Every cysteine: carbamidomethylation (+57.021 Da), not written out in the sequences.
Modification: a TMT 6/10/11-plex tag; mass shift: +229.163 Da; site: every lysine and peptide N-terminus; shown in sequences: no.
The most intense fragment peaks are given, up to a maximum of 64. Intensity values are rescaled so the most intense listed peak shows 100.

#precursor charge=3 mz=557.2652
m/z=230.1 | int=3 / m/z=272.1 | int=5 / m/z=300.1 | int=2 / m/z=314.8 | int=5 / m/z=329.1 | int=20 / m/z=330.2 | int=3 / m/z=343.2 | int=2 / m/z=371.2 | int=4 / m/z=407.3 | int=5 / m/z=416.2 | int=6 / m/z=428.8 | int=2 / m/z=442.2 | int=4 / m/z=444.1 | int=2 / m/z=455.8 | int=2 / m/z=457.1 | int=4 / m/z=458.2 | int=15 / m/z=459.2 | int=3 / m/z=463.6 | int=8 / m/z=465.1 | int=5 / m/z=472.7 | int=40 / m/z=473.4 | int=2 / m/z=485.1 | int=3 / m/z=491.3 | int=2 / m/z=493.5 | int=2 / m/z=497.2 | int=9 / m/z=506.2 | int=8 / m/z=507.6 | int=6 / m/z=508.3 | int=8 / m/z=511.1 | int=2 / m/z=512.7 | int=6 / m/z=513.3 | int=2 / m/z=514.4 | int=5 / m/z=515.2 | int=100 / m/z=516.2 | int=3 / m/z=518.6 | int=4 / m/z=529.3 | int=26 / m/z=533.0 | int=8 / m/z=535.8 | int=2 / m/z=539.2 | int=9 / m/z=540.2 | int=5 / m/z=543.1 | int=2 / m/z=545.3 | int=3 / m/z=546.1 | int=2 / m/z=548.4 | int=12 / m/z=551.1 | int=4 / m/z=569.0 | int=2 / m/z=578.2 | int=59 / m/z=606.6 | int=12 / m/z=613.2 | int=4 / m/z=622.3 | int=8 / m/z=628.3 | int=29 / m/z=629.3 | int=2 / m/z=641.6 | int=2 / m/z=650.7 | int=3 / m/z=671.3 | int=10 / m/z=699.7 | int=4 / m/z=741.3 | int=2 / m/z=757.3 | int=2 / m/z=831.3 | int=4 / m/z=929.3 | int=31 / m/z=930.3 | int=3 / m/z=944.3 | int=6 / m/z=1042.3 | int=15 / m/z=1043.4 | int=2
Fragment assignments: y2 = 272.1, y3 = 329.1, y4 = 458.2, y5 = 515.2, y6 = 628.3, y6++ = 314.8, y7 = 741.3, y7++ = 371.2, y8++ = 428.8, y9++ = 457.1, b4 = 757.3, b6 = 929.3, b6++ = 465.1, b7 = 1042.3, b8++ = 578.2, b9++ = 606.6, b10++ = 671.3, y5-H2O = 497.2, y11-H2O++ = 548.4, b2-H2O = 539.2, b6-H3PO4 = 831.3, b6-H3PO4++ = 416.2, b7-H3PO4 = 944.3, b7-H3PO4++ = 472.7, b8-H3PO4++ = 529.3, b10-H3PO4++ = 622.3, b11-H3PO4++ = 650.7, y5 iso1 = 516.2, y6 iso1 = 629.3, b6 iso1 = 930.3, b7 iso1 = 1043.4
Interpretation: CS(+79.97)SLGDLLGEGPR
Estimated confidence: toss-up
Other candidates: CSS(+79.97)LGDLLGEGPR - toss-up
Too few site-determining ions to place the modification firmly.
From protein: Pleckstrin homology domain-containing family O member 2 (PLEKHO2, Q8TD55)
Protein positions: 388-400
Species: Homo sapiens
Neutral mass: 1668.774 Da

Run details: Taxon: Homo sapiens. Sample conditions: material: liver biopsy; clinical group: chronic hepatitis C virus infection; treatment: before and after direct-acting antiviral therapy mixed in TMT plex. For these measurements the instrument was Orbitrap Fusion. Expect fragment mass errors of up to 0.5 m/z.